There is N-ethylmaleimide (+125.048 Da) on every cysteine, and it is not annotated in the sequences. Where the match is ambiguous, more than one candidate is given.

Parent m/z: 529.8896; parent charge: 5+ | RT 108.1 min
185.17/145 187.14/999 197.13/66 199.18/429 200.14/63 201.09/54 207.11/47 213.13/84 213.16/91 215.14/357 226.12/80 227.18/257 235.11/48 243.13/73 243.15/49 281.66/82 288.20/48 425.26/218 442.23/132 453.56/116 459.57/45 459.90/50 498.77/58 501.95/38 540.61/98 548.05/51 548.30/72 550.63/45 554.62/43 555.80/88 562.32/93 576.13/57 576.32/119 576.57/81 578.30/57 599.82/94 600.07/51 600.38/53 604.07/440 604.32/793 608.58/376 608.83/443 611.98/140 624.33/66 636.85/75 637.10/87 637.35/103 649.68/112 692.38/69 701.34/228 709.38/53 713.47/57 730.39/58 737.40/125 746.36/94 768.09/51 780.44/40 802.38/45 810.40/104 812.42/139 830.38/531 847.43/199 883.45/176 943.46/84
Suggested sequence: TLELNKLTIKDEHNIASYHHIR
Est. probability: 0.99
Mods: none; Elemental formula: C117H189N35O35; Calculated monoisotopic mass: 2644.4085 Da; Intensity explained: 38%; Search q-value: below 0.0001; Source protein: RNA helicase (Mtr4, Q9Y134); Organism: Drosophila melanogaster; Measured neutral mass: 2644.412 Da; Order not shown by the fragments: T1-L2, S17-Y18, I21-R22
Explained peaks:
- 187.14: a2
- 215.14: b2
- 425.26: y3
- 883.45: y7
- 611.98: y15 3+
- 812.42: y6
- 442.23: y7 2+
- 649.68: y16 3+
- 810.40: y13 2+
- 540.61: y13 3+
- 746.36: y12 2+
- 562.32: y4
- 555.80: y9 2+
- 213.13: y3 2+
- 281.66: y4 2+
- 692.38: y17 3+
- 197.13: b2-H2O
- 624.33: y10 2+
- 498.77: y8 2+
- 730.39: y18 3+
- 578.30: y14 3+
- 768.09: y19 3+
- 459.90: y11 3+ 13C
- 288.20: y2
- 459.57: y11 3+
- 550.63: b14 3+

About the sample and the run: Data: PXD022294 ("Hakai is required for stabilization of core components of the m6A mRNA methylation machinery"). The sample comes from Drosophila melanogaster. Sample conditions: strain: S2R+; material: cells; genotype: control knockdown (lacZ dsRNA). Proteins were proteolysed with trypsin. Tandem mass spectra were obtained on Q Exactive Plus by means of HCD fragmentation.